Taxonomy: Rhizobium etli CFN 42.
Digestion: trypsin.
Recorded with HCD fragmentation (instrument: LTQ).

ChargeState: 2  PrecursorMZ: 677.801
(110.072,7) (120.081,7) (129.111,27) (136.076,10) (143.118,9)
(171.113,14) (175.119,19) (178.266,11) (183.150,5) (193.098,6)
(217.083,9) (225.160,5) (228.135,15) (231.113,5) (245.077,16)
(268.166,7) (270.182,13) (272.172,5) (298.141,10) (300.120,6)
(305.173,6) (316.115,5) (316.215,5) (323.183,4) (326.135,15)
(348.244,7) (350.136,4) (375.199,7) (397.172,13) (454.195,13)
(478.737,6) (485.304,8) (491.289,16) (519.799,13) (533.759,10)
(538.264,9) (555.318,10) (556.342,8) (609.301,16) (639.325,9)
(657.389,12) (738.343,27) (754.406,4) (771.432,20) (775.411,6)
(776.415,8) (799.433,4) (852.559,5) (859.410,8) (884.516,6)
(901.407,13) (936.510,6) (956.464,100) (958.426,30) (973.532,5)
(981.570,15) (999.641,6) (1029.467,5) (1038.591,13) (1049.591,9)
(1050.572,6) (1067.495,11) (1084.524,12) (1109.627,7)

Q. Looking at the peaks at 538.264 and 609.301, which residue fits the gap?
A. The gap comes to 71.037. The residue that fits is alanine (A), residue mass 71.037.

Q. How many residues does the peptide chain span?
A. Its length is 12 residues.

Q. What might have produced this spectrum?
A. [Gln->pyro-Glu]-QDVAGYEAYAER, high

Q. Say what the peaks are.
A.
- 136.076: imm(Y)
- 175.119: y1
- 228.135: internal VAG
- 298.141: a3
- 326.135: b3
- 350.136: internal GYE
- 375.199: y3
- 397.172: b4
- 454.195: b5
- 538.264: y4
- 609.301: y5
- 738.343: y6
- 901.407: y7
- 958.426: y8
- 1029.467: y9

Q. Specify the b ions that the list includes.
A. b3, b4 and b5.

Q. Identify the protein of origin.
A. Molecular chaperone protein, DnaJ family (djlA, Q2K6A7), residues 91 to 102.

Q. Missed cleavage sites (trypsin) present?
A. Zero.